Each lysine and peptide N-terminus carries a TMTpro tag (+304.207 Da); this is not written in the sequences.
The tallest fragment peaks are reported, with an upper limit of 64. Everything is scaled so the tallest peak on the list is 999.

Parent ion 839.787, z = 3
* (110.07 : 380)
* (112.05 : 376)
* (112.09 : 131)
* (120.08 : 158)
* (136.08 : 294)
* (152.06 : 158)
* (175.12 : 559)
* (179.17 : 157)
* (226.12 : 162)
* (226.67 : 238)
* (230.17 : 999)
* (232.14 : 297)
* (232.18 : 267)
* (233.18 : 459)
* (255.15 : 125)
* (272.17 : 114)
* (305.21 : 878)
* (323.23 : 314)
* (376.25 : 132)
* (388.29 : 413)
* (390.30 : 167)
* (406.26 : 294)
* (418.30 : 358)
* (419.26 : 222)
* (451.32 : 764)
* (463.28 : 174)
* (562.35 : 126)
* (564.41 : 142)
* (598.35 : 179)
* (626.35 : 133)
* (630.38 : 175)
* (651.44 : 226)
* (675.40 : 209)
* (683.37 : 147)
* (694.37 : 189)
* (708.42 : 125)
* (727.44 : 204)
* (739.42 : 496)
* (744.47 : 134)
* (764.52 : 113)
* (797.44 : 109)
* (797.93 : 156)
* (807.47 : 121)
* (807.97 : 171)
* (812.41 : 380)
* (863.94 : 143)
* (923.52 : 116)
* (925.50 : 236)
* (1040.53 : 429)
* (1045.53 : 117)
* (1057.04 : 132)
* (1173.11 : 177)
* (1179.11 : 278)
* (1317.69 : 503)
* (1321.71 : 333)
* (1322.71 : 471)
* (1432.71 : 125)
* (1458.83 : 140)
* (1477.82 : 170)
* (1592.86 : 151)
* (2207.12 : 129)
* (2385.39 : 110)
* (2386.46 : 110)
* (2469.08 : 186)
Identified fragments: 112.09 immonium R-NH3, 136.08 immonium Y, 305.21 tag ion, 406.26 b1, 451.32 y1, 463.28 b2, 564.41 y2, 598.35 a3, 626.35 b3, 651.44 y3, 683.37 b4, 739.42 y11^2, 764.52 y4, 812.41 b5, 925.50 b6, 1040.53 b7, 1477.82 y11, 1592.86 y12
Candidate: TGYGELN[Deamidated]GNAGEREISLK
How sure: very high, 99%
Elemental formula: C96[13C]14H179N25[15N]4O37 | Explained intensity: 33% | Backbone bonds with an ion: 11 of 17 | Measured neutral mass: 2516.339 Da | Residues whose order the peaks leave open: G8-E14

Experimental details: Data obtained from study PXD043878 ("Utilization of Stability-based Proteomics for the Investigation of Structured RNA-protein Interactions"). Sample from Homo sapiens. The sample: strain: LNCaP; material: nuclear lysate. Digested with trypsin. The instrument was Orbitrap Exploris 480, and the fragmentation method was HCD.